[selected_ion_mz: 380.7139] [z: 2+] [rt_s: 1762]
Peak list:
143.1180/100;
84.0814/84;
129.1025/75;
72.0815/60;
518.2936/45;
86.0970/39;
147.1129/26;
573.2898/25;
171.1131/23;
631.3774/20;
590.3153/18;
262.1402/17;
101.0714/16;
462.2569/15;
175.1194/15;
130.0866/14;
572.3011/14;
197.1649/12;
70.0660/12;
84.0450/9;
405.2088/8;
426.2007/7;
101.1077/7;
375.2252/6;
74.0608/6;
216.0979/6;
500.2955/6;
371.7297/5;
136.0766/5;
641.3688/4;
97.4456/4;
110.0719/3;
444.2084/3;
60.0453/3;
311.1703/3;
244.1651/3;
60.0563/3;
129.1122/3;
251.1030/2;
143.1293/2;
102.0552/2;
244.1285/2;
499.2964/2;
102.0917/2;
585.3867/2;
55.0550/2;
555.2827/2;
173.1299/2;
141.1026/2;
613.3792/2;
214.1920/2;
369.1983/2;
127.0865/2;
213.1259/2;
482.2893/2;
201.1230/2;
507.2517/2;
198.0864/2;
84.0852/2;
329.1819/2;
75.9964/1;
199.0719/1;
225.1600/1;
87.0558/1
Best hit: AVQSLDK [confident, 99%]
PTMs: none
Calculated monoisotopic mass: 759.4127 Da
Precursor mass error: +0.8 ppm
Intensity explained: 74%
Peaks accounted for:
y1	147.1129
y2	262.1402
y3	375.2252
y4	462.2569
y5	590.3153
b2	171.1131
y1-H2O	129.1025
y1-NH3	130.0866
y2-H2O	244.1285
y5-H2O	572.3011
y5-NH3	573.2898
a2	143.1180
int(SL-CO)	173.1299
int(QS-H2O)	198.0864
int(SL)	201.1230
int(QS)	216.0979
int(QSL-H2O)	311.1703
int(QSL)	329.1819
int(QSLD)	444.2084
imm S	60.0453
imm V	72.0815
imm Q-NH3	84.0450
imm K-NH3	84.0814
imm L/I	86.0970
imm Q	101.0714
imm K	101.1077

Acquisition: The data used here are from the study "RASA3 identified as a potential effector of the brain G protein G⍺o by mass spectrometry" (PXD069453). Derived from Mus musculus. Recorded for this sample: material: whole brain lysate immunoprecipitate; treatment: control IgG IP; extract: gel plug in-gel tryptic digest. enzyme=trypsin. For these measurements the instrument was Q Exactive Plus and fragmentation was done by HCD.